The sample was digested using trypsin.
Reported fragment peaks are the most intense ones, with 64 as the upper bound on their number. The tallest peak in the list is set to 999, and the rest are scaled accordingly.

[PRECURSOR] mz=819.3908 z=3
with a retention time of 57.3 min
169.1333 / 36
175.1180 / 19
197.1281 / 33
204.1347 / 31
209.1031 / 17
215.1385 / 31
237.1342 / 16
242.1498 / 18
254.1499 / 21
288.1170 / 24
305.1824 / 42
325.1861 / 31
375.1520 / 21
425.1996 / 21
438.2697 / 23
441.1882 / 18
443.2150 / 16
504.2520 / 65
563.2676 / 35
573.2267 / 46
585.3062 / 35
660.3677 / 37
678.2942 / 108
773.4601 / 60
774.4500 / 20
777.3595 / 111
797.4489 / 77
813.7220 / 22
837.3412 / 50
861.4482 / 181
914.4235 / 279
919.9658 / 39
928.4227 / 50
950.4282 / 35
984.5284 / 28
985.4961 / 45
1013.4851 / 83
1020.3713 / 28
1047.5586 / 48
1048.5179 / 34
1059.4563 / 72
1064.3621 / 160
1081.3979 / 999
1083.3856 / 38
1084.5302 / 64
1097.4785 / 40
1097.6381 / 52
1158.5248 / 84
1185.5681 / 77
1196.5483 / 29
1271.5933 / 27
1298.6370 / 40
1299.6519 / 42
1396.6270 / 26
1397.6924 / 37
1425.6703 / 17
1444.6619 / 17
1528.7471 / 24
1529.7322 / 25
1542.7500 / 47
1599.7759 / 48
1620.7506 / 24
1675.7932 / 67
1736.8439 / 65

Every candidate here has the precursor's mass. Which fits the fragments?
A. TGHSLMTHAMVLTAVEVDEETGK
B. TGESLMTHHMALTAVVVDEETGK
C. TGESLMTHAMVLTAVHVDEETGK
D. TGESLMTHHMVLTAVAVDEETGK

Candidate C. Ion matches (b and y): 5 for A, 9 for B, 20 for C and 9 for D.

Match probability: 90%
Ion assignments:
mz,ion
204.1347,y_2
305.1824,y_3
563.2676,y_5
678.2942,y_6
777.3595,y_7
914.4235,y_8
1013.4851,y_9
1084.5302,y_10
1185.5681,y_11
1298.6370,y_12
1528.7471,y_14
1599.7759,y_15
1736.8439,y_16
288.1170,b_3
375.1520,b_4
928.4227,b_9
1059.4563,b_10
1158.5248,b_11
1271.5933,b_12
1542.7500,b_15
209.1031,y_4-NH3++
1425.6703,b_14-H2O
813.7220,precursor-NH3+++
441.1882,int. MTHA